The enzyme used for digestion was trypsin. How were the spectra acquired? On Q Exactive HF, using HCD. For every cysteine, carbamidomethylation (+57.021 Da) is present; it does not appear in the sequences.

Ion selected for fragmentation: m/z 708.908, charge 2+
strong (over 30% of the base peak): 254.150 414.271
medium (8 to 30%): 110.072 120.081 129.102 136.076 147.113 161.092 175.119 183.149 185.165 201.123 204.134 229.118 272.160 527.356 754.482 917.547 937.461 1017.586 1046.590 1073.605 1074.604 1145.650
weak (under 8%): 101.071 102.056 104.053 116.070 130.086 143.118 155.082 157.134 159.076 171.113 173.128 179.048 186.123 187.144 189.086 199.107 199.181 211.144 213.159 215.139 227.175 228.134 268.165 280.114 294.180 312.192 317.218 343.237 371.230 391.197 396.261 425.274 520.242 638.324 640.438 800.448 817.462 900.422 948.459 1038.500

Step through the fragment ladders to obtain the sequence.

Converting the precursor at m/z 708.908 (2+) to neutral mass gives 1415.801 Da.

Series: y; read from: C-terminus; start: water plus a proton (19.018):
y1 147.113: +128.095 = K
y2 204.134: +57.021 = G
y3 317.218: +113.084 = L/I
y4 414.271: +97.053 = P
y5 527.356: +113.085 = L/I
y6 640.438: +113.082 = L/I
y7 754.482: +114.044 = N
y8 917.547: +163.065 = Y
y9 1046.590: +129.043 = E
y10 1145.650: +99.060 = V
Last y ion to whole peptide (MH+): 271.16 = an unresolved gap

Start at 1.007 (a proton) and follow the b series from the N-terminus:
b2 159.076: +158.069 = a gap that could be A + S, or G + T
b3 272.160: +113.084 = L/I
b4 371.230: +99.070 = V

The steps fix [gap 158.069]LVEYNLLPLGK, where a mass stands for residues that they leave open. L is written for L/I.

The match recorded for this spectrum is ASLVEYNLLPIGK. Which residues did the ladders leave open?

AS weighs 158.069, for the gap of 158.069.
Whole peptide: calculated 1415.802 Da, measured 1415.801.

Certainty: firm
Assigned peaks: 147.113 y1 +K, 204.134 y2 +G, 317.218 y3 +I, 414.271 y4 +P, 527.356 y5 +L, 640.438 y6 +L, 754.482 y7 +N, 917.547 y8 +Y, 1046.590 y9 +E, 1145.650 y10 +V, 159.076 b2 +AS, 272.160 b3 +L, 371.230 b4 +V, 129.102 y1-H2O, 130.086 y1-NH3, 186.123 y2-H2O, 396.261 y4-H2O, 254.150 b3-H2O, 143.118 int(IG-CO), 171.113 int(IG), 173.128 int(SL-CO), 183.149 int(LP-CO), 185.165 int(LV-CO), 199.181 int(LL-CO), 201.123 int(SL), 211.144 int(LP), 213.159 int(LV), 227.175 int(LL), 228.134 int(NL), 229.118 int(VE), 268.165 int(PIG), 391.197 int(YNL), 520.242 int(EYNL), 102.056 imm E, 136.076 imm Y